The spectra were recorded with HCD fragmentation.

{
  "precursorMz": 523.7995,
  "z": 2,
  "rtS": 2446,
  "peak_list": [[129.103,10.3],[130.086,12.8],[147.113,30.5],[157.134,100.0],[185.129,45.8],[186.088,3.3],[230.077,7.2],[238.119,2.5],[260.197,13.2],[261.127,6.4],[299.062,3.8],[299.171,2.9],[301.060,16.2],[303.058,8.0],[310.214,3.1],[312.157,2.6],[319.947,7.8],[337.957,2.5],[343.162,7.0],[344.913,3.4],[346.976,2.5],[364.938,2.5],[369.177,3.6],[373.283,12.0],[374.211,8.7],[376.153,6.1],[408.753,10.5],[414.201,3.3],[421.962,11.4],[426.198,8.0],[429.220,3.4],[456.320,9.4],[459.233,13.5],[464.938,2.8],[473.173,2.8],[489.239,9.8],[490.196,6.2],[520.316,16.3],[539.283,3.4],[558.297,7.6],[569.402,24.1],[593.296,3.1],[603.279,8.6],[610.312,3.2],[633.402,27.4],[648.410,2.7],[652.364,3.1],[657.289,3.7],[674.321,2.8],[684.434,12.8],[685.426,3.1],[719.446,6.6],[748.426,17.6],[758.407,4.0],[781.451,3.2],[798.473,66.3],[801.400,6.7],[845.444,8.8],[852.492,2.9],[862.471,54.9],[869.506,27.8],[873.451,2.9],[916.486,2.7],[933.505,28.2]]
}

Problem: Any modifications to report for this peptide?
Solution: Affirmative: oxidation on M6.

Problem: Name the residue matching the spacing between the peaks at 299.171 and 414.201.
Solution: Difference 115.030, in line with aspartate (D) (residue mass 115.027).

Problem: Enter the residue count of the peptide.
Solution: A total of 9 residues.

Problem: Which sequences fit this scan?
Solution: LANDLM(+15.99)LIK
Est. probability: 0.99
Alternatives: nothing close

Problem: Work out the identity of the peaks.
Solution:
- 129.103: y_1-H2O
- 130.086: y_1-NH3
- 147.113: y_1
- 157.134: a_2
- 185.129: b_2
- 186.088: internal AN
- 230.077: internal ND
- 260.197: y_2
- 261.127: internal LM(+15.99)
- 299.171: b_3
- 343.162: internal NDL
- 373.283: y_3
- 374.211: internal LM(+15.99)L
- 376.153: internal DLM(+15.99)
- 414.201: b_4
- 456.320: y_4-CH4SO
- 489.239: internal DLM(+15.99)L
- 490.196: internal NDLM(+15.99)
- 520.316: y_4
- 569.402: y_5-CH4SO
- 633.402: y_5
- 657.289: b_6-NH3
- 674.321: b_6
- 684.434: y_6-CH4SO
- 748.426: y_6
- 798.473: y_7-CH4SO
- 845.444: y_7-NH3
- 862.471: y_7
- 869.506: y_8-CH4SO
- 916.486: y_8-NH3
- 933.505: y_8

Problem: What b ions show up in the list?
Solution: b2, b3, b4 and b6.

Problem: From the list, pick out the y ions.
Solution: y1, y2, y3, y4, y5, y6, y7 and y8.

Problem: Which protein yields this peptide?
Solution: Kallikrein-4 (KLK4, Q9Y5K2), residues 113 to 121.

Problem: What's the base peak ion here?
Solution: The signal at m/z 157.134 corresponds to a_2, namely the first 2 residues (LA), charge 1+, minus CO.